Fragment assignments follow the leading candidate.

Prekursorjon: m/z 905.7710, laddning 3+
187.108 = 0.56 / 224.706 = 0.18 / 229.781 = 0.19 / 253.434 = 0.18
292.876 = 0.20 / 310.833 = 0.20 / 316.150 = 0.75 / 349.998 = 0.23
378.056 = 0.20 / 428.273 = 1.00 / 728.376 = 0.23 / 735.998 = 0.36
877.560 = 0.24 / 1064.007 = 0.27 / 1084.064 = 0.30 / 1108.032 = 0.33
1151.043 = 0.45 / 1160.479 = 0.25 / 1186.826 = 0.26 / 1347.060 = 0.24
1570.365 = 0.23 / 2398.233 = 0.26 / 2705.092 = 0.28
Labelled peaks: 428.273 y3 | 728.376 y6 | 1064.007 y19^2 | 1151.043 y21^2 | 187.108 b2 | 316.150 b3
Leading candidate: SVEVSSTGEPITHTGQVYDANDPRR
Assignment confidence: highly likely
Other contenders: none
Modifications: none
Precursor error: +0.6 ppm
Share of listed intensity explained: 44%
Protein: NADH dehydrogenase [ubiquinone] iron-sulfur protein 6, mitochondrial (NDUFS6, A0A2D1CHC7)
Residues: 33-57

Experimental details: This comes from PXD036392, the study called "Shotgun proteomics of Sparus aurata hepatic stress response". Taxonomy: Sparus aurata. Sample conditions: material: liver; trial: overcrowding; time: 54 days. Digest: trypsin. Instrument = Q Exactive.